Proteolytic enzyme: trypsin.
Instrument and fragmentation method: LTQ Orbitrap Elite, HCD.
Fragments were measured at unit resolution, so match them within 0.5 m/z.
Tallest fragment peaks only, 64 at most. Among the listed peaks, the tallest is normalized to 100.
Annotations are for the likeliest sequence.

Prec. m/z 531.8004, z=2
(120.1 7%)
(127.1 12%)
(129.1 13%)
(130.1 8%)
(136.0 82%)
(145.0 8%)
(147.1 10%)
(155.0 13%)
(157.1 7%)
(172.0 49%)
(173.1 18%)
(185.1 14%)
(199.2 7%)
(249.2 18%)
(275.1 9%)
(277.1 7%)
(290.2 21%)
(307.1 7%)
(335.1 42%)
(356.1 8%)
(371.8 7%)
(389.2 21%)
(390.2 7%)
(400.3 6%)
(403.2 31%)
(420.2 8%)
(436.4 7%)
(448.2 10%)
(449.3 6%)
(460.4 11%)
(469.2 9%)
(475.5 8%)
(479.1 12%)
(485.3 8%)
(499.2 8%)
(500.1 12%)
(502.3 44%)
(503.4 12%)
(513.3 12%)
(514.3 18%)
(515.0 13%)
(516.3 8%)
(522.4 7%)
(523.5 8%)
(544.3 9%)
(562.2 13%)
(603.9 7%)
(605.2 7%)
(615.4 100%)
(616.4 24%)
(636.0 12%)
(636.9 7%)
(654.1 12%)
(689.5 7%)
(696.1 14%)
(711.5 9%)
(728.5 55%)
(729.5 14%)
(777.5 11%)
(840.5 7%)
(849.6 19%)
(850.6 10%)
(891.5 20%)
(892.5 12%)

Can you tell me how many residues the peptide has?
10 amino acid residues.

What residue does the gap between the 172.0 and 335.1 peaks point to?
With a residue mass of 163.1, tyrosine (Y) matches the gap of 163.1.

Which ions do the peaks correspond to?
147.1: y1 +K, 275.1: y3 +GA, 389.2: y4 +N, 502.3: y5 +I, 615.4: y6 +L, 728.5: y7 +I, 891.5: y8 +Y, 172.0: b2 +GN, 335.1: b3 +Y, 448.2: b4 +I, 129.1: y1-H2O, 485.3: y5-NH3, 155.0: b2-NH3, 544.3: b5-NH3, 307.1: a3, 420.2: a4, 136.0: imm Y, 390.2: y4 iso1, 616.4: y6 iso1, 729.5: y7 iso1, 892.5: y8 iso1

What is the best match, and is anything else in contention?
GNYILINGAK
How sure: 99%